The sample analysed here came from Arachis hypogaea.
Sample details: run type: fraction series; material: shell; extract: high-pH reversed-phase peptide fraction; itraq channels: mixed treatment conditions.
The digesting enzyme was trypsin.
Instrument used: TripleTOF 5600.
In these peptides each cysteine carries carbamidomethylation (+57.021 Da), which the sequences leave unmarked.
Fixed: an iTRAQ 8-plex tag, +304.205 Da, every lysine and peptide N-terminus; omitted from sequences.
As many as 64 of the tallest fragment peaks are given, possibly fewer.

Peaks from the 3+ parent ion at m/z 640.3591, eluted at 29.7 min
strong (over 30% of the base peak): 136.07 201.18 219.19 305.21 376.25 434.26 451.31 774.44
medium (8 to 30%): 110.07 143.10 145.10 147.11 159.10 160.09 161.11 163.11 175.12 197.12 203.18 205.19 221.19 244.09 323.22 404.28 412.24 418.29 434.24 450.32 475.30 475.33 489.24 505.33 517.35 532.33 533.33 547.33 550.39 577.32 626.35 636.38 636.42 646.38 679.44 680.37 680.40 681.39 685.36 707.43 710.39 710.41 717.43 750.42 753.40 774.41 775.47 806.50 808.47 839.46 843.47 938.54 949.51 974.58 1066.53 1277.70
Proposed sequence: ELYLGSLCEVK
Conf.: 0.99
Mods: only the fixed ones | Calculated monoisotopic mass: 1918.0695 Da | Precursor mass error: -7.3 ppm | Intensity explained: 26% | Cleavages seen: 6 of 10 | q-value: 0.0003 | Precursor neutral mass: 1918.055 Da
Annotation: 136.07 [Y immonium]; 305.21 [tag ion]; 434.26 [b1]; 451.31 [y1]; 547.33 [b2]; 550.39 [y2]; 710.41 [b3]; 839.46 [y4]; 949.51 [b6-18]